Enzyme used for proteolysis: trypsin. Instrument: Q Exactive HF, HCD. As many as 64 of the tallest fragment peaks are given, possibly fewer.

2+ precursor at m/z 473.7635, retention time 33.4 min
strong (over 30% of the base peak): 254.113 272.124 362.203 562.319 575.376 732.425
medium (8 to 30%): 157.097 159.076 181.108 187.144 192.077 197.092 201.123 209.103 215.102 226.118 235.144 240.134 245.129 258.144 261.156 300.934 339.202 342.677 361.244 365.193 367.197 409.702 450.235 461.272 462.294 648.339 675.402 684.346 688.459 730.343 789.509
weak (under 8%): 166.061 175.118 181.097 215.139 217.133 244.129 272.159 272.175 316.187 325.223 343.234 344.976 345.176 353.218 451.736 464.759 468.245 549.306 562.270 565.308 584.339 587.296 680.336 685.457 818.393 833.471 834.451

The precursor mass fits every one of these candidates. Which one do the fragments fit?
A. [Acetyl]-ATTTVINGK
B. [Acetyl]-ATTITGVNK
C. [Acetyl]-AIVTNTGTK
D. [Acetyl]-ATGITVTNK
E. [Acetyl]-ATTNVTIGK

[Acetyl]-ATGITVTNK, labeled D. Totals of matched b and y ions: 4 for A, 6 for B, 1 for C, 9 for D and 4 for E.

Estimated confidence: 99%
Fragment assignments:
| m/z | ion |
|---|---|
| 562.319 | y(5) |
| 254.113 | b(3)-H2O |
| 272.124 | b(3) |
| 362.203 | y(3) |
| 732.425 | y(7) |
| 675.402 | y(6) |
| 187.144 | internal-IT-CO |
| 197.092 | b(2)-H2O |
| 461.272 | y(4) |
| 261.156 | y(2) |
| 159.076 | internal-TG |
| 367.197 | b(4)-H2O |
| 215.102 | b(2) |
| 201.123 | internal-TV |
| 345.176 | y(3)-NH3 |
| 215.139 | internal-IT |
| 244.129 | a(3) |
| 272.159 | internal-TGI |
| 464.759 | p-H2O(2+) |
| 833.471 | y(8) |
| 468.245 | b(5)-H2O |